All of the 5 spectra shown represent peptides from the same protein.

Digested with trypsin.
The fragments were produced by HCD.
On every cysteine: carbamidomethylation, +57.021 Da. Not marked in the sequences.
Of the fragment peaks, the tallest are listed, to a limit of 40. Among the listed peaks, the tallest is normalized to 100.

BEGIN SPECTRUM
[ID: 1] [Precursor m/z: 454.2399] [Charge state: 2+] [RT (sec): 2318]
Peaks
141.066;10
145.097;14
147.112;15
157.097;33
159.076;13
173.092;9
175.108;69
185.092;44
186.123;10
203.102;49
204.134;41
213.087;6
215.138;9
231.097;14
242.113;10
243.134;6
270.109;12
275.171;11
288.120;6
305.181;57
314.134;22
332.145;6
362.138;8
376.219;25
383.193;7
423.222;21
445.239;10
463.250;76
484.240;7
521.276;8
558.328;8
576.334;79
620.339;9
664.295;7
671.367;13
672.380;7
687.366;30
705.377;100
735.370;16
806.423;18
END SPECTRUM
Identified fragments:
147.112 → y1 +K
204.134 → y2 +G
305.181 → y3 +T
376.219 → y4 +A
463.250 → y5 +S
576.334 → y6 +L
705.377 → y7 +E
806.423 → y8 +T
203.102 → b2 +TT
332.145 → b3 +E
186.123 → y2-H2O
558.328 → y6-H2O
687.366 → y7-H2O
185.092 → b2-H2O
314.134 → b3-H2O
175.108 → a2
141.066 → int SA-H2O
159.076 → int SA
213.087 → int TE-H2O
215.138 → int EL-CO
231.097 → int TE
243.134 → int EL
Possible peptides: {"TTELSATGK": "99%"}
Probably mixed in: ATDVM[Oxidation]VAGK, 2+, precursor 454.23. Ions: b2 173.092, y3 275.171, b3 288.120, y5 521.276, y6 620.339, y7 735.370

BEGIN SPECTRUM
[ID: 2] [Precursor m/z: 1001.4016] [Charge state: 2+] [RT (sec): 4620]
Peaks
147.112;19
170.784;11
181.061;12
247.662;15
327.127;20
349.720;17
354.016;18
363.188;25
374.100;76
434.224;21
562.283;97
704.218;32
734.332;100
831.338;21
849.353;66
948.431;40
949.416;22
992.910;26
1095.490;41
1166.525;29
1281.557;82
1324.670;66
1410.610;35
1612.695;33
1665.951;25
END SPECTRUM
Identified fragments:
147.112 → y1 +K
363.188 → y3 +TD
434.224 → y4 +A
562.283 → y6 +GA
734.332 → y8 +GD
849.353 → y9 +D
948.431 → y10 +V
1095.490 → y11 +F
1166.525 → y12 +A
1281.557 → y13 +D
1410.610 → y14 +E
831.338 → y9-H2O
374.100 → b3-NH3
704.218 → b6-NH3
Possible peptides: {"QDM[Oxidation]SNEDAFVDGDGAATDK": "99%"}

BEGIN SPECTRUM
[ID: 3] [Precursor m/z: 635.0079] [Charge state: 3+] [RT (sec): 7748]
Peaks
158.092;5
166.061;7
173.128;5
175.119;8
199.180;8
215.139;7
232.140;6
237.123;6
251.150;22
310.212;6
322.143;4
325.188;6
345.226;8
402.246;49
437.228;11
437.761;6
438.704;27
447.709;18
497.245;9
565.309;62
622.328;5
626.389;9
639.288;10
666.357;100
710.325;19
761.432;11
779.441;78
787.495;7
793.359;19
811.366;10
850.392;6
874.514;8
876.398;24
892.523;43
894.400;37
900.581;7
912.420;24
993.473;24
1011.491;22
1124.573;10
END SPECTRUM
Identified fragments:
175.119 → y1 +R
232.140 → y2 +G
345.226 → y3 +L
402.246 → y4 +G
565.309 → y5 +Y
666.357 → y6 +T
779.441 → y7 +L
892.523 → y8 +L
251.150 → b2 +LH
437.228 → b3 +W
639.288 → b5 +SD
710.325 → b6 +A
811.366 → b7 +T
912.420 → b8 +T
1011.491 → b9 +V
1124.573 → b10 +L
158.092 → y1-NH3
761.432 → y7-H2O
874.514 → y8-H2O
437.761 → y8-H2O++
793.359 → b7-H2O
447.709 → b8-H2O++
993.473 → b9-H2O
497.245 → b9-H2O++
215.139 → int LT
Possible peptides: {"LHWSDATTVLLTYGLGR": "99%"}

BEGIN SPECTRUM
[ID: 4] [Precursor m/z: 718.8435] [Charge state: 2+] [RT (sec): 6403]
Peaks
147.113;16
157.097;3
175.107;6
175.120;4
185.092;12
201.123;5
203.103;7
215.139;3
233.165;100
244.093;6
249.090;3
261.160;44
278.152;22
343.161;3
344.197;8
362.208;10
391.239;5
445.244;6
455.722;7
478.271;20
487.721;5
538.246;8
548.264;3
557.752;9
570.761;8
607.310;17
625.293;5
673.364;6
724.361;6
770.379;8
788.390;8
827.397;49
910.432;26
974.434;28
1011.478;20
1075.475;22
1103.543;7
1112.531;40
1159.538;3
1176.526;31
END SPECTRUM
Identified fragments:
147.113 → y1 +K
278.152 → y2 +M
391.239 → y3 +L
478.271 → y4 +S
607.310 → y5 +E
770.379 → y6 +Y
827.397 → y7 +G
974.434 → y8 +M[Oxidation]
487.721 → y8++
1075.475 → y9 +T
538.246 → y9++
1176.526 → y10 +T
261.160 → b2 +FL
362.208 → b3 +T
1159.538 → b10
910.432 → y8-CH4SO
455.722 → y8-CH4SO++
1011.478 → y9-CH4SO
1112.531 → y10-CH4SO
344.197 → b3-H2O
445.244 → b4-H2O
233.165 → a2
175.107 → int TT-CO
185.092 → int TT-H2O
201.123 → int SL
203.103 → int TT
215.139 → int LT
249.090 → int TM[Oxidation]
Possible peptides: {"FLTTM[Oxidation]GYESLMK": "99%"}

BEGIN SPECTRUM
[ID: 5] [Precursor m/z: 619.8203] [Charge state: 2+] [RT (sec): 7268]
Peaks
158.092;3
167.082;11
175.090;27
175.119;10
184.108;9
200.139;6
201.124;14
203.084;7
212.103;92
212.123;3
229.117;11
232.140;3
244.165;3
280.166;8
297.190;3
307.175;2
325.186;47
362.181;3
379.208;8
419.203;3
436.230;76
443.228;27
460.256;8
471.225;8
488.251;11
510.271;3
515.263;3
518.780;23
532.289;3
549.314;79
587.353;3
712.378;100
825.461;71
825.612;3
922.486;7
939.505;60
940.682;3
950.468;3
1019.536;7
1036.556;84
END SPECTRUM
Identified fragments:
175.119 → y1 +R
232.140 → y2 +G
379.208 → y3 +F
436.230 → y4 +G
549.314 → y5 +I
712.378 → y6 +Y
825.461 → y7 +L
939.505 → y8 +N
1036.556 → y9 +P
518.780 → y9++
203.084 → b2 +AM
158.092 → y1-NH3
362.181 → y3-NH3
419.203 → y4-NH3
532.289 → y5-NH3
922.486 → y8-NH3
1019.536 → y9-NH3
510.271 → y9-NH3++
175.090 → a2
184.108 → int PN-CO
212.103 → int PN
325.186 → int PNL
488.251 → int PNLY
Possible peptides: {"AMPNLYIGFGR": "99%"}

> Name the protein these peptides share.
Porin (B9G79_16185, A0A1Z3NC22, Bdellovibrio bacteriovorus).

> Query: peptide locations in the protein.
AMPNLYIGFGR (106-116), FLTTMGYESLMK (117-128), TTELSATGK (185-193), LHWSDATTVLLTYGLGR (250-266), QDMSNEDAFVDGDGAATDK (313-331).

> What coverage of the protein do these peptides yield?
20% of the sequence (68 out of 343 residues).